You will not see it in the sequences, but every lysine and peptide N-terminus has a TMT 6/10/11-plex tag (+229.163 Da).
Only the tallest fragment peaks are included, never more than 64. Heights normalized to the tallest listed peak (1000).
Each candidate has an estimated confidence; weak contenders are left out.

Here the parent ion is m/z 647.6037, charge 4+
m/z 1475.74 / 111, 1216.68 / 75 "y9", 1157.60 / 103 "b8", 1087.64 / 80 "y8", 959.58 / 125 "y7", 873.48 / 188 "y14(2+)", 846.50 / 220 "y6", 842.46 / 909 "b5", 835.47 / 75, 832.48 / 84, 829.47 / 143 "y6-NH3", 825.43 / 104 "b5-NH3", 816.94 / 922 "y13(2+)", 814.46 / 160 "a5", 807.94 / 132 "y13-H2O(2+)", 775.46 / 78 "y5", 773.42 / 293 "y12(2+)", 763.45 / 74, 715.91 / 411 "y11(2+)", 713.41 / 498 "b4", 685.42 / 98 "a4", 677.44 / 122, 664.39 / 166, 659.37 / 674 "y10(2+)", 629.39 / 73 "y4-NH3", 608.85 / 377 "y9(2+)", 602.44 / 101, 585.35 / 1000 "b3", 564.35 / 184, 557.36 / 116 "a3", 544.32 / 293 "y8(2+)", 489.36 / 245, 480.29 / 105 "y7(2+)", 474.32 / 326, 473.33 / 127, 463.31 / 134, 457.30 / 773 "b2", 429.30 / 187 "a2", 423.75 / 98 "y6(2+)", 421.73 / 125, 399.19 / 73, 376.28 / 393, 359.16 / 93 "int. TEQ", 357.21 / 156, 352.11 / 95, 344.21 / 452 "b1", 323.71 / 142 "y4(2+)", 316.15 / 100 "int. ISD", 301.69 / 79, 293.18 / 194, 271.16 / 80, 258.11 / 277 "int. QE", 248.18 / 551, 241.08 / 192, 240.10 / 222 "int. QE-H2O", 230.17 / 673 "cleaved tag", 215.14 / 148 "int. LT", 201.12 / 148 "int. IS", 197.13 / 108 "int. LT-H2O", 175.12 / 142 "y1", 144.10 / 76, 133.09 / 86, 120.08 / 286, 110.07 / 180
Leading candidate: NLQQEISDLTEQIAEGGKR, probability 99%
Mods: only the fixed ones; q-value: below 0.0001; Order taken from the database: G16-K18

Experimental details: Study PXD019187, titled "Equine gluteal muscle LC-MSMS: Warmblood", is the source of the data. Sampled organism(s): Equus caballus. The sample: strain: Warmblood; material: gluteus medius muscle; mixed groups: myofibrillar myopathy and control horses in one TMT10 set; extract: RIPA buffer protein extract, tryptic peptides. Proteins were cut into peptides with trypsin. Measurements were performed with Q Exactive HF as the instrument.